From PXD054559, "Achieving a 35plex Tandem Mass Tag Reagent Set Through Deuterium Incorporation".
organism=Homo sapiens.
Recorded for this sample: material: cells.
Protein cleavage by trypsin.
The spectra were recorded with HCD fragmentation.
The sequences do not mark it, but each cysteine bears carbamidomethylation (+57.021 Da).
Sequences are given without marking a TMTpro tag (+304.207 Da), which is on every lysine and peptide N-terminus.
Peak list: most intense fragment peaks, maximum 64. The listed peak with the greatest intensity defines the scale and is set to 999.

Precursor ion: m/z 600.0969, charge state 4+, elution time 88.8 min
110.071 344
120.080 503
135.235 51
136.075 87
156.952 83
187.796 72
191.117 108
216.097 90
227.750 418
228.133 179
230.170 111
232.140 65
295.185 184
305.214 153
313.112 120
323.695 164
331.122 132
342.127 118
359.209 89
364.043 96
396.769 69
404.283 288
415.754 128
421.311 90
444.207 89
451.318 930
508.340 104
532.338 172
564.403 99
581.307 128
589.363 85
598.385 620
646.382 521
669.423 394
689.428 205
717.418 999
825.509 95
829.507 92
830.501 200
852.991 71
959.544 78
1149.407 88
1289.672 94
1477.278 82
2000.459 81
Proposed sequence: VQGGALEDSQLVAGVAFK
Confidence: confident
Mods: only the fixed ones; Error: +1.0 ppm; Backbone bonds with an ion: 12 of 17
Explained peaks:
110.071 344 ?
120.080 503 imm. F
135.235 51 ?
136.075 87 ?
156.952 83 ?
187.796 72 ?
191.117 108 ?
216.097 90 int SQ
227.750 418 ?
228.133 179 int VAG
230.170 111 ?
232.140 65 ?
295.185 184 ?
305.214 153 tag ion
313.112 120 int DSQ-H2O
323.695 164 ?
331.122 132 int DSQ
342.127 118 ?
359.209 89 ?
364.043 96 ?
396.769 69 ?
404.283 288 b(1)
415.754 128 ?
421.311 90 ?
444.207 89 int DSQL
451.318 930 y(1)
508.340 104 ?
532.338 172 b(2)
564.403 99 ?
581.307 128 ?
589.363 85 b(3)
598.385 620 y(2)
646.382 521 b(4)
669.423 394 y(3)
689.428 205 a(5)
717.418 999 b(5)
825.509 95 y(5)
829.507 92 ?
830.501 200 b(6)
852.991 71 ?
959.544 78 b(7)
1149.407 88 ?
1289.672 94 b(10)
1477.278 82 ?
2000.459 81 ?